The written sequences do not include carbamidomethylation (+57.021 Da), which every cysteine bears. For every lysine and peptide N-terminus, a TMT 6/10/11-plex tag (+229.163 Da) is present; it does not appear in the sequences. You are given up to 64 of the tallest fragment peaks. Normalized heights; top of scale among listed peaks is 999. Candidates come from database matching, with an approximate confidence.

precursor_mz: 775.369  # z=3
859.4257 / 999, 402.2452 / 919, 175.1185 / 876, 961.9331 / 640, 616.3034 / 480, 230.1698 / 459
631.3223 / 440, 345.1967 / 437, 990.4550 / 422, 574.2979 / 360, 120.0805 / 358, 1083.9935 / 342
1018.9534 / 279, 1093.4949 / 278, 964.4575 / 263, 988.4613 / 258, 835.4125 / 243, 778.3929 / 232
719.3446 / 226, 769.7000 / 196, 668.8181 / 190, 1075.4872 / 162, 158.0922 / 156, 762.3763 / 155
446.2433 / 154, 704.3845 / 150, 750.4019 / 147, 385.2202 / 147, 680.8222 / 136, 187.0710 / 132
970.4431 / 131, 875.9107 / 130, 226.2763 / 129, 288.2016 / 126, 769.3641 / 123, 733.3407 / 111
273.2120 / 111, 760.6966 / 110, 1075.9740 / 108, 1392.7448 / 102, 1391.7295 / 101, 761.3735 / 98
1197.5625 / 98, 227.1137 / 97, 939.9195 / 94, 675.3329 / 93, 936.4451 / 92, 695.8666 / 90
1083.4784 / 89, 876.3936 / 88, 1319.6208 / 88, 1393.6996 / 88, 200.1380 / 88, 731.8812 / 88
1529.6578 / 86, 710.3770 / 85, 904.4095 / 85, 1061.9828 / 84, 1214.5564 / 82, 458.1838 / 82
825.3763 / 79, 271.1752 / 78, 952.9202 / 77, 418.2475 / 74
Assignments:
ion	m/z
y1	175.1185
y2	288.2016
y3	402.2452
y6	675.3329
y7	762.3763
y8	859.4257
y9	988.4613
y11++	616.3034
y12++	680.8222
y17++	939.9195
y18++	990.4550
b1	345.1967
b2	446.2433
b3	574.2979
b4	631.3223
b5	778.3929
b6	835.4125
b7	964.4575
b8	1093.4949
b10++	668.8181
b11++	733.3407
b13++	825.3763
b14++	875.9107
b15++	904.4095
b16++	961.9331
b17++	1018.9534
b18++	1075.4872
y1-NH3	158.0922
y2-NH3	271.1752
y3-NH3	385.2202
y9-H2O	970.4431
y11-NH3	1214.5564
y14-NH3	1529.6578
b5-NH3	761.3735
b10-NH3	1319.6208
b16-H2O++	952.9202
a2	418.2475
precursor-H2O+++	769.3641
precursor-NH3+++	769.7000
int. GE	187.0710
int. PSTGD	458.1838
imm. F	120.0805
whole tag	230.1698
Peptide matches:
1. DTQGFGEESREPSTGDNIR | very strong
Modifications: only the fixed ones | Calculated monoisotopic mass: 2323.0879 Da | Share of listed intensity explained: 81% | Bond coverage: 17 of 18 | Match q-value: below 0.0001 | From protein: Small integral membrane protein 7 (SMIM7, Q9BQ49) | Observed mass: 2323.085 Da | Residues the ladder does not order: S9-R10

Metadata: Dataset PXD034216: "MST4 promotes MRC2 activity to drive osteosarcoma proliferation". Sample from Homo sapiens. Sample details: strain: SaOS-2; material: osteosarcoma cells; tmt mix: MST4 overexpression and empty vector control, three replicates each. The protease here was trypsin. These are HCD spectra acquired on Orbitrap Fusion.